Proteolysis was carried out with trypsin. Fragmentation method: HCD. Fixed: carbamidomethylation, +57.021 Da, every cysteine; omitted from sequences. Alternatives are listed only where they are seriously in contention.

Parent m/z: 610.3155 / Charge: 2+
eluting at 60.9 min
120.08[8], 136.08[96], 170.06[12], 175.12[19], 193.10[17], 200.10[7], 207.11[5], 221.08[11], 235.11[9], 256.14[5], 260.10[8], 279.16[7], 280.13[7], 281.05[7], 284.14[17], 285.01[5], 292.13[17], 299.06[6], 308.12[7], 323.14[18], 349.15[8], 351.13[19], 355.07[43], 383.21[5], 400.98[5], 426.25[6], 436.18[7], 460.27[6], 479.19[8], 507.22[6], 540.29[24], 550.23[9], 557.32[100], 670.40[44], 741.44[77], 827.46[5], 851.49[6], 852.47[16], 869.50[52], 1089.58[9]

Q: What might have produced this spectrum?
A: [+43.0058]-SGYQALPWVR - 0.99

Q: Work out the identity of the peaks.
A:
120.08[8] ?, 136.08[96] immonium Y, 170.06[12] b2-H2O, 175.12[19] y1, 193.10[17] ?, 200.10[7] internal-QA, 207.11[5] ?, 221.08[11] ?, 235.11[9] ?, 256.14[5] internal-PW-CO, 260.10[8] ?, 279.16[7] ?, 280.13[7] ?, 281.05[7] ?, 284.14[17] internal-PW, 285.01[5] ?, 292.13[17] internal-YQ, 299.06[6] ?, 308.12[7] ?, 323.14[18] a3, 349.15[8] internal-GYQ, 351.13[19] b3, 355.07[43] ?, 383.21[5] internal-PWV, 400.98[5] ?, 426.25[6] ?, 436.18[7] ?, 460.27[6] y3, 479.19[8] b4, 507.22[6] ?, 540.29[24] y4-NH3, 550.23[9] b5, 557.32[100] y4, 670.40[44] y5, 741.44[77] y6, 827.46[5] ?, 851.49[6] ?, 852.47[16] y7-NH3, 869.50[52] y7, 1089.58[9] y9

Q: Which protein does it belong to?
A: AP-1 complex subunit mu-2 (AP1M2, Q9Y6Q5), residues 401 to 410 (shared; other genes: 1).

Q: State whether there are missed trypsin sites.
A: Missed cleavages: none.

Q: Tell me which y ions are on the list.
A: y1, y3, y4, y5, y6, y7 and y9.

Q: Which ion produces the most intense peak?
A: m/z 557.32 corresponds to y4, i.e. the last 4 residues (PWVR), charge 1+.